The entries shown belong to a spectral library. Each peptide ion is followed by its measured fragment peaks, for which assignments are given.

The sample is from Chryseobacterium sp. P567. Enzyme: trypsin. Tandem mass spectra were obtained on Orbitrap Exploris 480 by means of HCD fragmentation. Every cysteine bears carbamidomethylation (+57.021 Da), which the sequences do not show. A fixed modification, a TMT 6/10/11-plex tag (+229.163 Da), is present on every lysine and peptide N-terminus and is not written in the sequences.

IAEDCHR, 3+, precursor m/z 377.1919
[
110.071 (56) [imm H]
112.087 (15) [imm R-NH3]
115.086 (66)
116.016 (11)
116.071 (7)
133.043 (37) [imm C(cam)]
136.076 (6)
141.102 (6)
156.077 (6)
156.593 (25) [y2^2]
158.092 (13) [y1-NH3]
175.119 (90) [y1]
176.160 (7)
195.077 (10)
202.078 (29)
227.603 (9)
227.634 (11)
228.095 (32) [y3-NH3^2]
230.170 (82) [cleaved tag]
236.608 (45) [y3^2]
247.196 (10)
249.156 (6)
254.147 (6)
263.153 (7)
276.603 (8)
294.121 (11) [y4^2]
295.151 (8) [y2-NH3]
297.664 (10)
298.097 (13) [internal CH]
312.178 (60) [y2]
315.259 (34) [a1]
320.175 (14)
329.211 (12)
342.272 (6)
343.254 (99) [b1]
344.214 (9)
345.197 (6)
349.637 (9) [y5-H2O^2]
360.253 (6)
367.229 (21)
368.700 (8)
371.189 (12) [prec-H2O^3]
386.297 (14) [a2]
401.214 (21)
409.221 (5)
414.292 (100) [b2]
416.234 (6)
432.229 (15)
454.261 (15)
455.182 (10) [y3-NH3]
472.209 (51) [y3]
473.293 (7)
515.340 (12) [a3]
525.297 (20)
542.321 (7)
543.334 (39) [b3]
587.236 (33) [y4]
594.319 (8)
611.344 (8)
639.341 (48)
658.361 (53) [b4]
698.267 (11) [y5-H2O]
716.279 (10) [y5]
787.315 (11) [y6]
]
Match probability: 0.99

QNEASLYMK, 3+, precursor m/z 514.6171
[
110.071 (5)
115.086 (2)
119.049 (4)
120.081 (4)
136.076 (93) [imm Y]
141.066 (2)
156.113 (4)
158.092 (4)
173.129 (8) [internal SL-CO]
175.119 (35)
176.159 (2)
199.181 (7)
201.124 (2) [internal SL]
202.078 (14)
219.113 (9)
227.175 (15)
230.170 (28) [cleaved tag]
247.133 (3)
248.180 (4)
249.160 (6)
267.116 (8)
271.177 (23)
287.163 (3)
288.203 (3)
292.648 (6)
301.161 (11)
330.234 (2) [a1]
336.680 (3)
340.259 (2)
353.671 (4)
358.229 (14) [b1]
362.677 (5)
371.190 (5)
376.276 (79) [y1]
380.195 (4)
384.262 (4)
401.236 (3)
401.282 (2)
413.734 (4)
444.763 (6)
472.272 (27) [b2]
486.329 (3)
489.361 (2)
496.360 (2)
497.344 (9)
506.315 (3)
507.316 (100) [y2]
539.326 (2)
539.659 (2)
573.319 (8) [a3]
601.314 (47) [b3]
644.355 (5) [a4]
670.379 (66) [y3]
672.351 (35) [b4]
731.388 (11) [a5]
741.372 (54) [b5-H2O]
759.383 (69) [b5]
783.464 (8) [y4]
826.461 (3)
844.471 (10) [a6]
854.455 (9) [b6-H2O]
870.496 (7) [y5]
872.466 (22) [b6]
1035.530 (3) [b7]
]
Match probability: 0.99